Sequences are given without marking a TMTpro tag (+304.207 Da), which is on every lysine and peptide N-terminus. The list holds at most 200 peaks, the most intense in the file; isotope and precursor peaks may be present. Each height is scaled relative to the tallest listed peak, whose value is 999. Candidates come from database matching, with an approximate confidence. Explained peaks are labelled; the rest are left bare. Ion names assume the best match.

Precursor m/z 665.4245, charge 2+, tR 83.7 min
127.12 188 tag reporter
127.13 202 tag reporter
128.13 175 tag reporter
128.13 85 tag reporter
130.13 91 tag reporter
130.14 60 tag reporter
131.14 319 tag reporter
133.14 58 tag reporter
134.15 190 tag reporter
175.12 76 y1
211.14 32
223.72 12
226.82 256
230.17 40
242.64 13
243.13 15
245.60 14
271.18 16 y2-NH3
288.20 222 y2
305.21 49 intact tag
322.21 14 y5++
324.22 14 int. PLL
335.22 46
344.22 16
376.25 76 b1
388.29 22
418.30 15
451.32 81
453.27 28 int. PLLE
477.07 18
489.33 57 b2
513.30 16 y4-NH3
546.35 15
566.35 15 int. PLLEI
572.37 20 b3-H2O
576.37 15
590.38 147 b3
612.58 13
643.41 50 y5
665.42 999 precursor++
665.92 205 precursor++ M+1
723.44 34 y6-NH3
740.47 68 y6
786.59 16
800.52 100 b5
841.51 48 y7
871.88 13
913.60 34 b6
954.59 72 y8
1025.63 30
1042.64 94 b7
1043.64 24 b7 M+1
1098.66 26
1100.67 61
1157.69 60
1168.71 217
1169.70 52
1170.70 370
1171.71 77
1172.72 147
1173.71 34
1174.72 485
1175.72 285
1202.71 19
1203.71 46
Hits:
  ALTPLLEIR	very high
Mods: only the fixed ones; Formula: C55[13C]7H109N13[15N]2O16; Explained intensity: 60%; Order taken from the database: none

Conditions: The enzyme used for digestion was trypsin. Acquisition instrument: Orbitrap Fusion Lumos.